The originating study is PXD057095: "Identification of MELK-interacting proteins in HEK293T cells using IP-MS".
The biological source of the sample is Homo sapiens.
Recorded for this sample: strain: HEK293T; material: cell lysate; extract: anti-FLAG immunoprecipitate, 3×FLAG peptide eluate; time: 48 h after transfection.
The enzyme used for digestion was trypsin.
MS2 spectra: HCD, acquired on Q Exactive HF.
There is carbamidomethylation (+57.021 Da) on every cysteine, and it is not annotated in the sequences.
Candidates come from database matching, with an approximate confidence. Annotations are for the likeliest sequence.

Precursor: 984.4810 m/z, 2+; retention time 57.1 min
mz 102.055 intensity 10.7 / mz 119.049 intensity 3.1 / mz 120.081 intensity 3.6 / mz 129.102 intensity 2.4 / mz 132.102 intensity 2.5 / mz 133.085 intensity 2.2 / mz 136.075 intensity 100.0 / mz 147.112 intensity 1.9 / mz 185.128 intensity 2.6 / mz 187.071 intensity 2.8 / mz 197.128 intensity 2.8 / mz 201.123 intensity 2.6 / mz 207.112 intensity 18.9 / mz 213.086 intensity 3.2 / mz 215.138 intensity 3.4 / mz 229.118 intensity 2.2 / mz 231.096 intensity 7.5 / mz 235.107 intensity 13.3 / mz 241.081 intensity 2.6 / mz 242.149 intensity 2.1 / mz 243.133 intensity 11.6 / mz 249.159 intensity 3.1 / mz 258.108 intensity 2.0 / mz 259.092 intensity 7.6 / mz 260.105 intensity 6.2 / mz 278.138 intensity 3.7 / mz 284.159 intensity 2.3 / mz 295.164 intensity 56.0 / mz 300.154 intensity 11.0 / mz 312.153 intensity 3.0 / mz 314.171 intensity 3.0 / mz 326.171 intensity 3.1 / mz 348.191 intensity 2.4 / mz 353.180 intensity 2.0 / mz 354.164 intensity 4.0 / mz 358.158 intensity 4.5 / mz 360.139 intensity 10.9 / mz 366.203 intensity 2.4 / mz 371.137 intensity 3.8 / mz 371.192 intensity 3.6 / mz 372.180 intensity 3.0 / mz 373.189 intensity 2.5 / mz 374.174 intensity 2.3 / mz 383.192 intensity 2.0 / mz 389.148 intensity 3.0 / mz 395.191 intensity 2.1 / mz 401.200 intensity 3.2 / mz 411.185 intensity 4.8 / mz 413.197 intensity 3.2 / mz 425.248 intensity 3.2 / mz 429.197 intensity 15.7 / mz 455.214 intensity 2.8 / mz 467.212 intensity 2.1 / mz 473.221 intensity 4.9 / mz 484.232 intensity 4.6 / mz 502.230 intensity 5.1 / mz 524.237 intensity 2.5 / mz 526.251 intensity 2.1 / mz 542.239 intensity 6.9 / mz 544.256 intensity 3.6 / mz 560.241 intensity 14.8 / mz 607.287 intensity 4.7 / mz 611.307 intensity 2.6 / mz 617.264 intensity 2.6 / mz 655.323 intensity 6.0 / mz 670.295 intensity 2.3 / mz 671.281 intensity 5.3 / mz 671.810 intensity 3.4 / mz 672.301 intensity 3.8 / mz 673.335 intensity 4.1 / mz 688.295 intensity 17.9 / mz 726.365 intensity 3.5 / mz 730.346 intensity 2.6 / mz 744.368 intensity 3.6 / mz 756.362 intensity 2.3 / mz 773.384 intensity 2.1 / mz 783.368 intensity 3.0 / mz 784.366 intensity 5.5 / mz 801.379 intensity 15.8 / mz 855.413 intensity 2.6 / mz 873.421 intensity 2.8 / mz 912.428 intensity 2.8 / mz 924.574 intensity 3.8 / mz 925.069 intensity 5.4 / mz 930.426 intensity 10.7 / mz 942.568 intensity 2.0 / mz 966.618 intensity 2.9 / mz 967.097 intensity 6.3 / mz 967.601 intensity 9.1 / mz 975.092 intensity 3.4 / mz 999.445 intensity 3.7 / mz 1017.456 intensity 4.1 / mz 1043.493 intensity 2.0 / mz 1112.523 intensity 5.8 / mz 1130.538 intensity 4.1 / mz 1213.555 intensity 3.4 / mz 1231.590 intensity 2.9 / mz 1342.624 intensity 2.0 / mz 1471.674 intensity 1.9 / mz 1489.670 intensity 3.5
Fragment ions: 132.102 (y(1)+ +L); 295.164 (y(2)+ +Y); 366.203 (y(3)+ +A); 187.071 (b(2)+ +AD); 300.154 (b(3)+ +L); 429.197 (b(4)+ +E); 560.241 (b(5)+ +M); 688.295 (b(6)+ +Q); 801.379 (b(7)+ +I); 930.426 (b(8)+ +E); 1017.456 (b(9)+ +S); 1130.538 (b(10)+ +L); 1231.590 (b(11)+ +T); 1489.670 (b(13)+ +EE); 348.191 (y(3)-H2O+); 411.185 (b(4)-H2O+); 783.368 (b(7)-H2O+); 999.445 (b(9)-H2O+); 1112.523 (b(10)-H2O+); 1342.624 (b(12)-H2O+); 1471.674 (b(13)-H2O+); 401.200 (a(4)+); 773.384 (a(7)+); 185.128 (internal LA); 197.128 (internal LT-H2O); 201.123 (internal SL); 207.112 (internal AY-CO); 213.086 (internal TE-H2O); 215.138 (internal LT); 229.118 (internal DL); 231.096 (internal TE); 235.107 (internal AY); 241.081 (internal EE-H2O); 242.149 (internal QI); 243.133 (internal LE); 259.092 (internal EE); 260.105 (internal MQ); 314.171 (internal ELA); 353.180 (internal QIE-H2O); 358.158 (internal DLE); 360.139 (internal TEE); 371.137 (internal EMQ-H2O); 371.192 (internal QIE); 373.189 (internal MQI); 374.174 (internal LEM); 389.148 (internal EMQ); 473.221 (internal LTEE); 502.230 (internal LEMQ); 102.055 (immonium E); 136.075 (immonium Y)
Putative peptide: ADLEMQIESLTEELAYL (prob. 0.99)
Modified residues: none; Monoisotopic mass: 1966.9445 Da; Share of listed intensity explained: 72%; Cleavages seen: 14 of 16; Species: Homo sapiens; Measured neutral mass: 1966.947 Da